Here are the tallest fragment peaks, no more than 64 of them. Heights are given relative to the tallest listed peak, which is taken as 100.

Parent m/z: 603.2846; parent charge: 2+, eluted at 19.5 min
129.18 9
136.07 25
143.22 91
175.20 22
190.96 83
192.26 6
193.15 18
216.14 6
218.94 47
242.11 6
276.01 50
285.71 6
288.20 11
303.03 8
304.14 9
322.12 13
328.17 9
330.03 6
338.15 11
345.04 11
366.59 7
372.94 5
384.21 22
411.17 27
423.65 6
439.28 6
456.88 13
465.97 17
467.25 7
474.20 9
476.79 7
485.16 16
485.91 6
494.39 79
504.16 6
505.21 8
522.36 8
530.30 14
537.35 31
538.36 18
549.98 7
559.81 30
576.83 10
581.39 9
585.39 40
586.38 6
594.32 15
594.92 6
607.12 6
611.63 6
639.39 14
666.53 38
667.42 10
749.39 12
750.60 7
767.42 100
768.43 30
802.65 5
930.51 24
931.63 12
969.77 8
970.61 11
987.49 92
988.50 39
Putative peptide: SMGYTEAYRK, 99%
Error: -0.0 ppm | Matched intensity: 65% | Backbone bonds with an ion: 8 of 9 | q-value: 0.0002 | Measured neutral mass: 1204.555 Da | Order taken from the database: A7-Y8
Peak labels: 767.42 y6, 987.49 y8, 190.96 a2, 494.39 y8(2+), 276.01 b3, 218.94 b2, 988.50 y8 13C, 666.53 y5, 537.35 y4, 559.81 y9(2+), 768.43 y6 13C, 411.17 a4, 136.07 imm. Y, 930.51 y7, 384.21 y6(2+), 465.97 y7(2+), 594.32 prec-18(2+), 530.30 b9(2+), 456.88 y7-18(2+), 749.39 y6-18, 931.63 y7 13C, 667.42 y5 13C, 129.18 y1-18, 522.36 b5-18, 303.03 y2, 439.28 b4

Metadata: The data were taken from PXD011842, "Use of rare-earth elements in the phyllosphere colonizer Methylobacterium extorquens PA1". Sample origin: Methylorubrum extorquens PA1. Conditions of this sample: strain: PA1; material: bacterial cells. Digestion protease: trypsin. MS2 spectra: HCD, acquired on Orbitrap Fusion. Fragment masses are of low resolution, good to about 0.5 m/z.